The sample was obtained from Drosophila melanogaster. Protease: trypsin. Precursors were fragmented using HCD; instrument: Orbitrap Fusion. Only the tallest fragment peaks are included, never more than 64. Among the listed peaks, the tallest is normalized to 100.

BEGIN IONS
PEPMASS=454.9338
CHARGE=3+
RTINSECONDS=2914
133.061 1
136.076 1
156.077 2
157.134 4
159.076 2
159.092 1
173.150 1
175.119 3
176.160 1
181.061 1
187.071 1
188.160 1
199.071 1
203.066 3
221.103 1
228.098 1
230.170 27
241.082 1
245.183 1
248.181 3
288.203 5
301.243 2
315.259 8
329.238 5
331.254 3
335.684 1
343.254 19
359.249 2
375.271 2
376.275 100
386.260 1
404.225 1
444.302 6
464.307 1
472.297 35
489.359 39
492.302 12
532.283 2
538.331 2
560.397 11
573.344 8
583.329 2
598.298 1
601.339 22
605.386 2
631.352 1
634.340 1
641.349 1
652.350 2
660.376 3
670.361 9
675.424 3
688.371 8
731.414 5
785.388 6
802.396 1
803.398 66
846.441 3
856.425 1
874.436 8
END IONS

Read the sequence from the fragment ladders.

In neutral form, the 3+ precursor at m/z 454.9338 has a mass of 1361.780 Da.

y series, C-terminal end first, starting from the mass of water plus a proton (19.018):
y1 376.275: +357.257 = K(+229.16)
y2 489.359: +113.084 = L/I
y3 560.397: +71.038 = A
y4 675.424: +115.027 = D
MH+ minus the last y ion: 687.36 = a stretch of undetermined residues

b series, read from the N-terminus, beginning at a proton (1.007):
b1 343.254: +342.247 = L/I with the terminal +229.16
b2 472.297: +129.043 = E
b3 601.339: +129.042 = E
b4 688.371: +87.032 = S
b5 803.398: +115.027 = D
b6 874.436: +71.038 = A
MH+ less water exceeds the last b ion by 470.34, corresponding to possibly K(+229.16) + L/I (order not shown)

[+229.1629]-LEESDALK[+229.1629] is the matched peptide, and its calculated mass is 1361.781 Da. The masses do not tell L from I, so that choice is not read from the ladders.

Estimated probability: 0.98
Identified fragments: y1 at 376.275 | y2 at 489.359 | y2++ at 245.183 | y3 at 560.397 | y4 at 675.424 | b1 at 343.254 | b2 at 472.297 | b3 at 601.339 | b4 at 688.371 | b5 at 803.398 | b6 at 874.436 | y1-NH3 at 359.249 | b3-H2O at 583.329 | b4-H2O at 670.361 | b5-H2O at 785.388 | b6-H2O at 856.425 | a1 at 315.259 | a2 at 444.302 | a3 at 573.344 | a4 at 660.376 | a6 at 846.441 | internal DA-CO at 159.076 | internal DA at 187.071 | internal SD at 203.066 | intact tag at 230.170